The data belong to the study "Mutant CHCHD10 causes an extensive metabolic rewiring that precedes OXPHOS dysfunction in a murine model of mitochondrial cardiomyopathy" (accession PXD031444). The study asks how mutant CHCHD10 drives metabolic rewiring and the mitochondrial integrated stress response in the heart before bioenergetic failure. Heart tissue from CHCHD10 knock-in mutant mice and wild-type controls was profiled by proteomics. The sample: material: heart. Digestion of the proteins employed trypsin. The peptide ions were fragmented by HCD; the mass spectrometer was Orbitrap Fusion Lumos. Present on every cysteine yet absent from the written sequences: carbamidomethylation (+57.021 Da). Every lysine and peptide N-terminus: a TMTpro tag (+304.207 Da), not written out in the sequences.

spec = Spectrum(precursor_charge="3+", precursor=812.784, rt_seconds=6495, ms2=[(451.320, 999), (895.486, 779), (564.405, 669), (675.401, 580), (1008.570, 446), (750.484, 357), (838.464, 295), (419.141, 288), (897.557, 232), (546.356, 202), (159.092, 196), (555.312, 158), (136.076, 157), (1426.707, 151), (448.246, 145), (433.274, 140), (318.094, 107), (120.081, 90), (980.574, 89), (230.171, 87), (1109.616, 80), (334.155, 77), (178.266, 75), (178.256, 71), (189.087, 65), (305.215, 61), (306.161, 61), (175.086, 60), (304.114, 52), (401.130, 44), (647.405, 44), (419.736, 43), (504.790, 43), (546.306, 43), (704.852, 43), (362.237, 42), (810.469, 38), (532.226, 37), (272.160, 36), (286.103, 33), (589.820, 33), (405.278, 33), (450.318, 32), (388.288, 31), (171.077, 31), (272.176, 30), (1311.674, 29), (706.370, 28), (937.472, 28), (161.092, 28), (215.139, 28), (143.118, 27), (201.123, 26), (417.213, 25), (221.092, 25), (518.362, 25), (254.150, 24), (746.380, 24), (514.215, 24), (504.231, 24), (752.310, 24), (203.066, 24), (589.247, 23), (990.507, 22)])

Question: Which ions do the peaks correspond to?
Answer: immonium F (120.08); immonium Y (136.08); immonium W (159.09); internal TS-CO (161.09); internal TS-H2O (171.08); internal TS (189.09); internal SD (203.07); internal IT (215.14); internal YG (221.09); internal GIT-H2O (254.15); internal GIT (272.16); internal TSD-H2O (286.10); internal TSD (304.11); tag ion (305.22); internal FW-CO (306.16); internal SDD (318.09); internal FW (334.16); b1 (362.24); a2 (405.28); internal TSDD (419.14); b2 (433.27); y1 (451.32); a3 (518.36); b3 (546.36); y2 (564.41); a4 (647.41); b4 (675.40); y9-NH3²⁺ (706.37); y3 (750.48); a5 (810.47); b5 (838.46); b6 (895.49); y4 (897.56); a7 (980.57); b7 (1008.57); b8 (1109.62); b10 (1311.67); b11 (1426.71)

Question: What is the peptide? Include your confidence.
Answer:
* GALEYGITSDDIFWLK (confidence 99%)

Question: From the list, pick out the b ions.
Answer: b1, b2, b3, b4, b5, b6, b7, b8, b10 and b11.

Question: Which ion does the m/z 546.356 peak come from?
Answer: The peak at m/z 546.356 belongs to b3, i.e. the first 3 residues (GAL), charge 1+.